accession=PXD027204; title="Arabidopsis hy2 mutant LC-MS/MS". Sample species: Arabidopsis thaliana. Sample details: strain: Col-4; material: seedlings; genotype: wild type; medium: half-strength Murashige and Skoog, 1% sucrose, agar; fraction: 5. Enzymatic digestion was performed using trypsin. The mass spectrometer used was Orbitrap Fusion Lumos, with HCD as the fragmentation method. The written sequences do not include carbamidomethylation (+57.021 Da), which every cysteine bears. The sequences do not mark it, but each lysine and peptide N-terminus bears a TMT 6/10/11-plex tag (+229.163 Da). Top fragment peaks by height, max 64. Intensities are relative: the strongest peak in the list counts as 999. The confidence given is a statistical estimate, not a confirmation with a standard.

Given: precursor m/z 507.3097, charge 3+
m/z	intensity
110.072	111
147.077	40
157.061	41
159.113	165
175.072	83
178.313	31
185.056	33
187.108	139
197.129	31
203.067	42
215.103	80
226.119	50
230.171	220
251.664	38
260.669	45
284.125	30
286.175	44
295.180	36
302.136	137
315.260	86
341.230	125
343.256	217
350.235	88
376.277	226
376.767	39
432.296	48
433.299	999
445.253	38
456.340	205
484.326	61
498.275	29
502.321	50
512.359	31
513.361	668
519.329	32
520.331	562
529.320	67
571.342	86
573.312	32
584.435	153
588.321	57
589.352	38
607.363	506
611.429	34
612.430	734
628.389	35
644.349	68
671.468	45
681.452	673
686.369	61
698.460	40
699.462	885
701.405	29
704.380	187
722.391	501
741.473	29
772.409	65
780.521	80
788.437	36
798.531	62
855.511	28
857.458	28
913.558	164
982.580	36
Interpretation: IIGVSVDSSGK
Assignment confidence: near certain, 99%
Modifications: only the fixed ones
Chemical formula: C61[13C]8H120N14[15N]2O21
Monoisotopic mass: 1518.9023 Da
Explained intensity: 85%
Backbone bonds with an ion: 10 of 10
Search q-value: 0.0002
Assignments:
| m/z | ion |
|---|---|
| 376.28 | y1 |
| 433.30 | y2 |
| 520.33 | y3 |
| 260.67 | y3²⁺ |
| 607.36 | y4 |
| 722.39 | y5 |
| 343.26 | b1 |
| 456.34 | b2 |
| 513.36 | b3 |
| 612.43 | b4 |
| 699.46 | b5 |
| 798.53 | b6 |
| 913.56 | b7 |
| 502.32 | y3-H2O |
| 251.66 | y3-H2O²⁺ |
| 589.35 | y4-H2O |
| 295.18 | y4-H2O²⁺ |
| 704.38 | y5-H2O |
| 681.45 | b5-H2O |
| 780.52 | b6-H2O |
| 982.58 | b8-H2O |
| 315.26 | a1 |
| 584.44 | a4 |
| 671.47 | a5 |
| 147.08 | internal SS-CO |
| 157.06 | internal SS-H2O |
| 159.11 | internal VS-CO |
| 175.07 | internal SS |
| 185.06 | internal DS-H2O |
| 187.11 | internal VS |
| 203.07 | internal DS |
| 215.10 | internal VD |
| 284.13 | internal SVD-H2O |
| 286.18 | internal VSV |
| 302.14 | internal SVD |
| 230.17 | intact tag |